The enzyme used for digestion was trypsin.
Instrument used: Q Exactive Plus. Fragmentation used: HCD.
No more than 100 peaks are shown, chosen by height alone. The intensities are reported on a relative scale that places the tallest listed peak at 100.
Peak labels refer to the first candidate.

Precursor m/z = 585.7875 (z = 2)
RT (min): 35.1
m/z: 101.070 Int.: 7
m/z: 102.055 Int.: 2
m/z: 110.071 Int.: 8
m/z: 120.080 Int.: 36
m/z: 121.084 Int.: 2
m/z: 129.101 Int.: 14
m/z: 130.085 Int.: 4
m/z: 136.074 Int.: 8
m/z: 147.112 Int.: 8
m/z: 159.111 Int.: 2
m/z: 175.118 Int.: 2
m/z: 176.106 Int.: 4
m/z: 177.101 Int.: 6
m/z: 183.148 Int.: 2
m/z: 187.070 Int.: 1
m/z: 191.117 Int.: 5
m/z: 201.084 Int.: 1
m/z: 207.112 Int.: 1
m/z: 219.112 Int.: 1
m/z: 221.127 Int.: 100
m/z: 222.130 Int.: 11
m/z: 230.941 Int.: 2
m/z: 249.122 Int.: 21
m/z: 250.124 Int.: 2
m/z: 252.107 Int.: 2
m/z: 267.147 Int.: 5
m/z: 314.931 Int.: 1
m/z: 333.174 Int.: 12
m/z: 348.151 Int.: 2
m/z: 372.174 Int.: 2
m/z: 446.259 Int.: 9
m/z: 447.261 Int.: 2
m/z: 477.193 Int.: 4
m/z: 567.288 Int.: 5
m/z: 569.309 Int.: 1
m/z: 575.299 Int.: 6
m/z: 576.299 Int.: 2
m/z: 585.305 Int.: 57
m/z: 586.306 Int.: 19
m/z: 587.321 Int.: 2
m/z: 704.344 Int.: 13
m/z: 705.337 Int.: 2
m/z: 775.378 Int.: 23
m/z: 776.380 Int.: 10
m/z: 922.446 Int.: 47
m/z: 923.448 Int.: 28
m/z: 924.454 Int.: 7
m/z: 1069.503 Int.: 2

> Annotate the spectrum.
y1 = 147.112, y3 = 333.174, y4 = 446.259, y5 = 575.299, y6 = 704.344, y7 = 775.378, y8 = 922.446, y9 = 1069.503, b2 = 249.122, y1-18 = 129.101, y1-17 = 130.085, a2 = 221.127, internal GE = 187.070, internal FA-28 = 191.117, internal AE = 201.084, internal FA = 219.112, internal FAE = 348.151, internal EEL = 372.174, internal FAEE = 477.193, immonium E = 102.055, immonium F = 120.080, immonium F 13C = 121.084, a2 13C = 222.130, b2 13C = 250.124, y4 13C = 447.261, y5 13C = 576.299, y7 13C = 776.380, y8 13C = 923.448, y8 13C2 = 924.454

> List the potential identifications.
TFFAEELGEK, probability 99%